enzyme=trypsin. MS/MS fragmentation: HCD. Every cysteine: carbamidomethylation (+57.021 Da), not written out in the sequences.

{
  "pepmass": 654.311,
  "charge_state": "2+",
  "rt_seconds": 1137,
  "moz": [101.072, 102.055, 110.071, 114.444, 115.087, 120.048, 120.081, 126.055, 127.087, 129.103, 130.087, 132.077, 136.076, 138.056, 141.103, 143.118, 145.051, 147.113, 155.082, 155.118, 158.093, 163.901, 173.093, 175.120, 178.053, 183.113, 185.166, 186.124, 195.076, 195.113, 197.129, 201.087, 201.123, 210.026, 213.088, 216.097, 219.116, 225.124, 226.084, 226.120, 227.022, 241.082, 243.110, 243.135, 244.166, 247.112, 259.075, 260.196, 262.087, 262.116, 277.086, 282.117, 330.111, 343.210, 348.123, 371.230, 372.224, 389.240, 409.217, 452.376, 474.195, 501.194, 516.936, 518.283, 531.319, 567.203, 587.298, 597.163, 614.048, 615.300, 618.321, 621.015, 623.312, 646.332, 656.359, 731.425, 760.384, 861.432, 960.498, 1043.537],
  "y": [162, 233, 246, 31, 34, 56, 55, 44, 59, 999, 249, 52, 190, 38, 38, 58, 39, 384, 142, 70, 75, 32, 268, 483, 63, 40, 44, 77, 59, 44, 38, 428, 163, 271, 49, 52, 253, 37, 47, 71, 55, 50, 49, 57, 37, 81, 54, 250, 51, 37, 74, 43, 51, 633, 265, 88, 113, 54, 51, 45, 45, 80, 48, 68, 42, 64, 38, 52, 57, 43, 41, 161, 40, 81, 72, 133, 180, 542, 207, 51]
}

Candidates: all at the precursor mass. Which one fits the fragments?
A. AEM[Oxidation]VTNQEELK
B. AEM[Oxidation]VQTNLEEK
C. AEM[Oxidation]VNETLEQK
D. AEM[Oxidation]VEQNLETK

Option A, AEM[Oxidation]VTNQEELK.

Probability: 99%
What each peak is: 147.11 -> y1, 260.20 -> y2, 389.24 -> y3, 518.28 -> y4, 760.38 -> y6, 861.43 -> y7, 960.50 -> y8, 201.09 -> b2, 348.12 -> b3, 129.10 -> y1-H2O, 130.09 -> y1-NH3, 371.23 -> y3-H2O, 1043.54 -> y9-CH4SO, 330.11 -> b3-H2O, 173.09 -> a2, 501.19 -> int(NQEE), 101.07 -> immonium Q, 102.06 -> immonium E